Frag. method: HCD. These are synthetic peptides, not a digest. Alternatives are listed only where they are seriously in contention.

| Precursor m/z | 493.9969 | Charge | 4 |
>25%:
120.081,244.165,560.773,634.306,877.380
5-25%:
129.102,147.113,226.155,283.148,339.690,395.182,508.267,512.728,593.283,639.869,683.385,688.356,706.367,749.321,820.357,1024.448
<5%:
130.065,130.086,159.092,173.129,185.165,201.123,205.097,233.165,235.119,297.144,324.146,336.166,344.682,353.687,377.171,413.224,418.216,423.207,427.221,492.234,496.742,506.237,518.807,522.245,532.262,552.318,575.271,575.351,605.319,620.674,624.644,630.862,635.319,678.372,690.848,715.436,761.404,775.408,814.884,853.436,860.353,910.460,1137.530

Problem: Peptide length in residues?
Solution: Peptide length = 17 residues.

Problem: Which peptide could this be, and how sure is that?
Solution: TPHWALFGANERSFDPK, 0.99

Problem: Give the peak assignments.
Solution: y(2) 244.165; imm F 120.081; y(10)++ 560.773; y(11)++ 634.306; b(5) 593.283; b(6) 706.367; y(2)-H2O 226.155; y(1)-H2O 129.102; y(1) 147.113; b(6)-H2O 688.356; internal-HWAL 508.267; internal-HWA 395.182; internal-PHWAL 605.319; b(12)++ 690.848; b(5)-H2O 575.271; y(11)+++ 423.207; b(6)++ 353.687; b(5)++ 297.144; internal-PH 235.119; internal-HW 324.146; b(6)-H2O++ 344.682; internal-PHWA 492.234; y(9)++ 532.262; b(8) 910.460; b(4) 522.245; y(16)+++ 624.644; internal-FG 205.097; a(6) 678.372; internal-RSFD 506.237; y(1)-NH3 130.086; b(7)-H2O++ 418.216; b(7) 853.436; imm W 159.092; b(3) 336.166; y(8)++ 496.742; b(7)++ 427.221

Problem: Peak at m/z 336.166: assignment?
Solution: m/z 336.166 represents b(3), namely the first 3 residues (TPH), charge 1+.

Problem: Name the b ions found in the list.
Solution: b3, b4, b5, b6, b7, b8 and b12.

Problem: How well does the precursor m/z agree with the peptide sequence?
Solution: Compared with the calculated m/z (493.9971), the error amounts to -0.3 ppm.